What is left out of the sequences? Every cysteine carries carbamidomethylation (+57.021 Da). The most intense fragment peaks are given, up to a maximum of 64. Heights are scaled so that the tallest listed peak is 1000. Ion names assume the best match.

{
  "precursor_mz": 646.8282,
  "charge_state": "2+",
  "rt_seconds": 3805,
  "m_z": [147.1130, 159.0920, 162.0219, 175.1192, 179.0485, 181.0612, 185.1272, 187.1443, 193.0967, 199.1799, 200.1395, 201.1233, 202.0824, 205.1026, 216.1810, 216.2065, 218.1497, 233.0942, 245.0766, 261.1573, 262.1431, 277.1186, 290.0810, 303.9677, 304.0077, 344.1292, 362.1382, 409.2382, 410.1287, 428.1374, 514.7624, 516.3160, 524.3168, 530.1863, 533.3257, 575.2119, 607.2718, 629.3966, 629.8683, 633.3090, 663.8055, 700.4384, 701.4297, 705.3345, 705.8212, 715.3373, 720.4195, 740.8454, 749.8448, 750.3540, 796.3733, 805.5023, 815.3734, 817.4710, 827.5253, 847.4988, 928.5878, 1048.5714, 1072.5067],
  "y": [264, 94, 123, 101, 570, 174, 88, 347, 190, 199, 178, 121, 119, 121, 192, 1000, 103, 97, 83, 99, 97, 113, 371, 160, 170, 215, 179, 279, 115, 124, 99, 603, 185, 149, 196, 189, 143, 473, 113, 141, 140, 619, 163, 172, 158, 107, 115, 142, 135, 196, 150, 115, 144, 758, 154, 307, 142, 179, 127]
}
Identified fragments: {"y(7)": 700.4384, "y(5)": 516.3160, "y(6)": 629.3966, "y(8)": 847.4988, "y(1)": 147.1130, "b(5)-H2O": 575.2119, "y(10)": 1048.5714, "y(2)-H2O": 200.1395, "b(4)-H2O": 428.1374, "y(2)-NH3": 201.1233, "y(2)": 218.1497, "b(2)": 245.0766}
Suggested sequence: EDSNFALGQLAK
Probability correct: 0.99
PTMs: none
Molecular formula: C56H89N15O20
Error: +0.8 ppm
Explained intensity: 26%
Backbone bonds with an ion: 7 of 11
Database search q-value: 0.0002
Protein: DIS3-like exonuclease 2 (DIS3L2, E1B7R0)
Taxon: Bos taurus
Residues the ladder does not order: E1-D2, S3-N4, G8-L10

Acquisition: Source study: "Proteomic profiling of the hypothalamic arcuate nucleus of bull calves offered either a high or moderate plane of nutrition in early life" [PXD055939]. Sample origin: Bos taurus. The sample: material: hypothalamic arcuate nucleus. Proteolysis was carried out with trypsin. Recorded with HCD fragmentation (instrument: Q Exactive HF).